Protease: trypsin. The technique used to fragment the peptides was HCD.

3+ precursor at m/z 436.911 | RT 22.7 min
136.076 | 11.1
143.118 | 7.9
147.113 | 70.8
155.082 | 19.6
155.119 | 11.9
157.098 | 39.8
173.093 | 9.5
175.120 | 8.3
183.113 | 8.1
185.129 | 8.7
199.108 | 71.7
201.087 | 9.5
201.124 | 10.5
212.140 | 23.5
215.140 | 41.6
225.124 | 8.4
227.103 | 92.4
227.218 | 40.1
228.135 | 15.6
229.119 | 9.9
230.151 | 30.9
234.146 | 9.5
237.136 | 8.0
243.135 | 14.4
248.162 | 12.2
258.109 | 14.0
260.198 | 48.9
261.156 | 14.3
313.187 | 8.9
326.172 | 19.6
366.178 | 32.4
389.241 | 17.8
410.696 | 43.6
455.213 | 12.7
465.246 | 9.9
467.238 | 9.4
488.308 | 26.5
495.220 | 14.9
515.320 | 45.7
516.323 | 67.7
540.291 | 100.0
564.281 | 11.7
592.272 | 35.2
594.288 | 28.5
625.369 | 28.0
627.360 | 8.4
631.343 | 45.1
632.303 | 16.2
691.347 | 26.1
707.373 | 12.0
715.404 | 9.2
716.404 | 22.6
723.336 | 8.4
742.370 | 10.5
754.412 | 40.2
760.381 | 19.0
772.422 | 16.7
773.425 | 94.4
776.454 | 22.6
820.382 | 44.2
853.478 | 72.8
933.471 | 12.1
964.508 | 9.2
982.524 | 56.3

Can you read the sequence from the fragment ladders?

The neutral mass calculated from the precursor m/z 436.911 and charge 3+ is 1307.711 Da.

In the y series, reading runs from the C-terminus and begins at water plus a proton (19.018):
y1 147.113: +128.095 = K
y2 260.198: +113.085 = L/I
y3 389.241: +129.043 = E
y4 488.308: +99.067 = V
y5 625.369: +137.061 = H
y6 754.412: +129.043 = E
y7 853.478: +99.066 = V
y8 982.524: +129.046 = E
From the final y ion to the whole peptide (MH+): 326.19 = an unresolved gap

Reading, N- to C-terminus: [326.19]EVEHVELK (unresolved stretches are given as masses). I and L are not distinguished.

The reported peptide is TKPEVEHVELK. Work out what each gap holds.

The gap of 326.19 is TKP, calculated 326.195.
Peptide mass: 1307.709 Da (calculated).

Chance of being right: 0.99
Matched peaks: y1 +K = 147.11, y2 +L = 260.20, y3 +E = 389.24, y4 +V = 488.31, y5 +H = 625.37, y5²⁺ = 313.19, y6 +E = 754.41, y7 +V = 853.48, y8 +E = 982.52, y9²⁺ +P = 540.29, b2 +TK = 230.15, y8-H2O = 964.51, b2-H2O = 212.14, internal-PEV = 326.17, internal-VEH = 366.18, internal-PEVE = 455.21, internal-VEHV = 465.25, internal-EVEH = 495.22, internal-PEVEH = 592.27, internal-PEVEHV = 691.35
Likely interfering peptide: VGAEPGITK (2+), giving b2 = 157.10, b3 = 228.14, y2 = 248.16, y5 = 515.32, y7 = 715.40, y8 = 772.42